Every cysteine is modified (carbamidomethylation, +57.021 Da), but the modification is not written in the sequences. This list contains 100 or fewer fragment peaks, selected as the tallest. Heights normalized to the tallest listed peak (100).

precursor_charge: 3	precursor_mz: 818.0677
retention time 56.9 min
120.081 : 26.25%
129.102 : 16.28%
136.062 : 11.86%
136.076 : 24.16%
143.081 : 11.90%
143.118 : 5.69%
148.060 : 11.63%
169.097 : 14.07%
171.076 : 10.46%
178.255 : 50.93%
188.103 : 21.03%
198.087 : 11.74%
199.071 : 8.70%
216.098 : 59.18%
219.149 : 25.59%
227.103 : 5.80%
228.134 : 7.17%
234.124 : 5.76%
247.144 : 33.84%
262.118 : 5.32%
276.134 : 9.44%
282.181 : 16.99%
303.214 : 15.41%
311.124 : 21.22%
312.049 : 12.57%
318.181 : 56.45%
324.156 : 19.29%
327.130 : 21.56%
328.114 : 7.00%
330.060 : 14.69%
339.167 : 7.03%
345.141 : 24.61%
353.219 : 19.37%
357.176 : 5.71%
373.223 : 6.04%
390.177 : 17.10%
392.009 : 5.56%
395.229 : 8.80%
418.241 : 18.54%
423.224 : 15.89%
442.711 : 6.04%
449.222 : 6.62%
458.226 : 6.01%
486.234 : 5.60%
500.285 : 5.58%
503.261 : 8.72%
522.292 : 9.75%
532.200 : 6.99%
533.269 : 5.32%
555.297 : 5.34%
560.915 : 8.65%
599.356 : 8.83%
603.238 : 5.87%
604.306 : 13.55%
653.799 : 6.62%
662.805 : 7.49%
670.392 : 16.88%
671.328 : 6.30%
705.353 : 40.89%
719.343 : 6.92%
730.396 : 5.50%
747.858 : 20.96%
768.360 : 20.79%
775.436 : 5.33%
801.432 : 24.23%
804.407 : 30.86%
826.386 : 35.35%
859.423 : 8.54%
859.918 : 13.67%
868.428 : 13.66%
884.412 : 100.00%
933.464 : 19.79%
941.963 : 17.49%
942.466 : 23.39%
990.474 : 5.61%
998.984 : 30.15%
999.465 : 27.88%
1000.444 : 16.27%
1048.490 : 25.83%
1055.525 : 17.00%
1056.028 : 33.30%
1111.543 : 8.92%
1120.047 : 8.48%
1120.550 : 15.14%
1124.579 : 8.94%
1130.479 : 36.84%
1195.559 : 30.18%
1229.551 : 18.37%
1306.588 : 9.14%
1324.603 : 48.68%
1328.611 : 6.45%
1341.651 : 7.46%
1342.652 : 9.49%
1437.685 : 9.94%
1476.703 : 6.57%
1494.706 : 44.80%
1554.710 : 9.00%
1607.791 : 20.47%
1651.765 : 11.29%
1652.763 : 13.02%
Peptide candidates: no reliable match
Neutral mass: 2451.181 Da

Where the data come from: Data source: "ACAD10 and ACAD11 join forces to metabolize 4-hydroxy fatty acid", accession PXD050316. In terms of species, the sample is from Homo sapiens. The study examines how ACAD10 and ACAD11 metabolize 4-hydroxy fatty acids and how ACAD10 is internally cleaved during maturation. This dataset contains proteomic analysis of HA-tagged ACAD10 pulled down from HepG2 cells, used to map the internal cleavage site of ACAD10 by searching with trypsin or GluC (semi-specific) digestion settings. Sample details: material: cell lysate affinity pull-down; extract: anti-HA pull-down. Cleavage enzyme: Glu-C. MS2 spectra: HCD, acquired on Orbitrap Fusion Lumos.